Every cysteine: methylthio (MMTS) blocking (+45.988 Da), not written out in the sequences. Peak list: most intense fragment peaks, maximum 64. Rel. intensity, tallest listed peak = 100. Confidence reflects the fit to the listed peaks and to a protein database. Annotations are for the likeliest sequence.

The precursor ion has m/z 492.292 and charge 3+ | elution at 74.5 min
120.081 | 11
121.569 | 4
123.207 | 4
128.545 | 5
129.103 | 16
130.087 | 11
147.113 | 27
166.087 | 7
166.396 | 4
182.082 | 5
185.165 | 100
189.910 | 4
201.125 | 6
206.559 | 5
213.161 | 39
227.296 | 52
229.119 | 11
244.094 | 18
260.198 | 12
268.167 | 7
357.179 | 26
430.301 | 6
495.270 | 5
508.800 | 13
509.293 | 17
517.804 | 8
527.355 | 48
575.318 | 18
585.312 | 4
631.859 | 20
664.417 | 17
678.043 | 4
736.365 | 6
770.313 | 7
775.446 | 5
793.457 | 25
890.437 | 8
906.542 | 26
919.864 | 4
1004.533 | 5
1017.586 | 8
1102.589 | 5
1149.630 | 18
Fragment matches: [(147.113, "y1+"), (260.198, "y2+"), (430.301, "y4+"), (527.355, "y5+"), (664.417, "y6+"), (793.457, "y7+"), (906.542, "y8+"), (517.804, "y9++"), (1149.630, "y10+"), (575.318, "y10++"), (631.859, "y11++"), (213.161, "b2+"), (1102.589, "b10+"), (129.103, "y1-H2O+"), (130.087, "y1-NH3+"), (775.446, "y7-H2O+"), (508.800, "y9-H2O++"), (509.293, "y9-NH3++"), (185.165, "a2+"), (201.125, "internal-LD-CO"), (229.119, "internal-LD"), (244.094, "internal-DQ"), (268.167, "internal-PGI"), (357.179, "internal-LDQ")]
Candidate sequences:
1. IVLDQLEHPGIIK [0.99]
Mods: none
Explained intensity: 77%

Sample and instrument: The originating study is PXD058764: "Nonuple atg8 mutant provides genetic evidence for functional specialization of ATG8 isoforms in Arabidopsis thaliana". Species sampled: Arabidopsis thaliana. Sample conditions: strain: Col-0; material: seedlings, 7-day-old; extract: streptavidin pull-down of biotinylated proteins, on-bead trypsin digest. Proteins were digested with trypsin. Fragmentation by HCD; spectra measured on Orbitrap Exploris 480.